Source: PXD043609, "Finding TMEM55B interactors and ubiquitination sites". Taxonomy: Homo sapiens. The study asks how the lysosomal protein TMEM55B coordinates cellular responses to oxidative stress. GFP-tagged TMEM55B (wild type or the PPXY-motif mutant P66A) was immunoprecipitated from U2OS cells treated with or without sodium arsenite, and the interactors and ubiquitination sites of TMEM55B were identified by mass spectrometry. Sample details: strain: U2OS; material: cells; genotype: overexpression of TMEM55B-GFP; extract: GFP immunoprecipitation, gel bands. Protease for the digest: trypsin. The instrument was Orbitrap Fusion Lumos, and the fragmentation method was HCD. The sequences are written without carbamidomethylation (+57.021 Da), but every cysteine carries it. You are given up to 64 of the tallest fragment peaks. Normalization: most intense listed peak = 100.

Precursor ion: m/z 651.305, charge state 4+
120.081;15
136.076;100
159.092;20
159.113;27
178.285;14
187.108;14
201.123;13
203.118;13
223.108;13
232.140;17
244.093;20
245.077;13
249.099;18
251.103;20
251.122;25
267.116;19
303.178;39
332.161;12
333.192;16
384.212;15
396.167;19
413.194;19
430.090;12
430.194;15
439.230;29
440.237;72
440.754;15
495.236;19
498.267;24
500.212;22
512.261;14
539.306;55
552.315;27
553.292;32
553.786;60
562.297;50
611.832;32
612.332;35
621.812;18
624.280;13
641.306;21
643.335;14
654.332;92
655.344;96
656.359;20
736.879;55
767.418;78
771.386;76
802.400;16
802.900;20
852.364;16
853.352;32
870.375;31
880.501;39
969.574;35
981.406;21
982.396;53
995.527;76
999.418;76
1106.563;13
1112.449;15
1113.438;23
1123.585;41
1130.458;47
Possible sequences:
1. QHFVENDEMYSVQDLLDVHAGR - 99%
Modifications: none; Chemical formula: C112H168N32O38S; Share of listed intensity explained: 82%; Backbone bonds with an ion: 17 of 21; Protein match: Differentially expressed in FDCP 8 homolog (DEF8, Q6ZN54); Organism: Homo sapiens; Measured neutral mass: 2601.191 Da; Order not fixed by the main ion series: Q1-F3, N6-D7, G21-R22
Peak annotations: imm F = 120.081, imm Y = 136.076, int. SV-CO = 159.113, int. SV = 187.108, int. YS-CO = 223.108, y2 = 232.140, int. EN = 244.093, int. DE = 245.077, b2-NH3 = 249.099, int. YS = 251.103, y3 = 303.178, y7(2+) = 384.212, b3-NH3 = 396.167, b3 = 413.194, int. SVQD = 430.194, y4 = 440.237, y8(2+) = 440.754, b4-NH3 = 495.236, y9(2+) = 498.267, b8(2+) = 500.212, b4 = 512.261, y5 = 539.306, y10-H2O(2+) = 553.292, y10-NH3(2+) = 553.786, y10(2+) = 562.297, y11(2+) = 611.832, y11(2+) isotope = 612.332, b5-NH3 = 624.280, b5 = 641.306, y6 = 654.332, y12(2+) = 655.344, y13(2+) = 736.879, y7 = 767.418, y14(2+) = 802.400, y14(2+) isotope = 802.900, b7-H2O = 852.364, b7-NH3 = 853.352, b7 = 870.375, y8 = 880.501, b8-H2O = 981.406, b8-NH3 = 982.396, y9 = 995.527, b8 = 999.418, y10-NH3 = 1106.563, b9-H2O = 1112.449, b9-NH3 = 1113.438, y10 = 1123.585, b9 = 1130.458